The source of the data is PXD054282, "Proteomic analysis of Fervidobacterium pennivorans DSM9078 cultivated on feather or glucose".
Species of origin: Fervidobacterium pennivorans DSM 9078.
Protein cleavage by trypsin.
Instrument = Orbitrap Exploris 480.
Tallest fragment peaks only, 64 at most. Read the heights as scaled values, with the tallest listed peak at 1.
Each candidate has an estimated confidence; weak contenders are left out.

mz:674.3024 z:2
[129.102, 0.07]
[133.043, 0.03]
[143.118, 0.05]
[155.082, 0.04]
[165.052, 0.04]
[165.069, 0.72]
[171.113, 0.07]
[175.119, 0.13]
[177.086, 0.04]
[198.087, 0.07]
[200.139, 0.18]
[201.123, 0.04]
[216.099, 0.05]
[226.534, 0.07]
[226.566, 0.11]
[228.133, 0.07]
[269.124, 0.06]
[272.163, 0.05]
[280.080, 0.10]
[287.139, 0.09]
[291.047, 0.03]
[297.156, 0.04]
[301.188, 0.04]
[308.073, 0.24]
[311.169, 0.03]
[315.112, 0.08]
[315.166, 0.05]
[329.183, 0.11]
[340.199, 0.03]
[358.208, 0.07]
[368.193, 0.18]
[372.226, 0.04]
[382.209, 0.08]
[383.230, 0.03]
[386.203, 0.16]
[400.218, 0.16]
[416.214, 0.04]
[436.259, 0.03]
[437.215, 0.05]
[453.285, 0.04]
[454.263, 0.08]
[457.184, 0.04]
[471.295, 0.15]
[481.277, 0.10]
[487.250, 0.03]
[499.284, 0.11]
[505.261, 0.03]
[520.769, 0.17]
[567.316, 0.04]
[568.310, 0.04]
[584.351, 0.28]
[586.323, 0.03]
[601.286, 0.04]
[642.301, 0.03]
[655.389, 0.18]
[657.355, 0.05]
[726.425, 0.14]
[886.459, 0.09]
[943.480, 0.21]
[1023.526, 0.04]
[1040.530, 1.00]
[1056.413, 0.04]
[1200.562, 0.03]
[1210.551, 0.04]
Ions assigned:
133.043	imm. C(cam)
155.082	internal PG
175.119	y1
280.080	a2
308.073	b2
311.169	internal PNV
315.112	internal C(cam)PG
382.209	internal APNV
457.184	internal PGC(cam)AA
520.769	y10++
584.351	y5
642.301	parent-CH4SO++
655.389	y6
726.425	y7
886.459	y8
943.480	y9
1040.530	y10
1056.413	b10-H2O
1200.562	y11
Peptide candidates:
1) M(ox)C(cam)PGC(cam)AAPNVVR (high, 99%)
Modified residues: oxidation on M1, carbamidomethylation on C2 and carbamidomethylation on C5
Formula: C53H90N18O17S3
Theoretical neutral mass: 1346.5893 Da
Bonds covered: 8 of 11
Protein match: 2-oxoacid:ferredoxin oxidoreductase, beta subunit (Ferpe_1200, H9UCP5)
Location: 25-36
Species: Fervidobacterium pennivorans
Measured neutral mass: 1346.590 Da
Residues the ladder does not order: P8-V11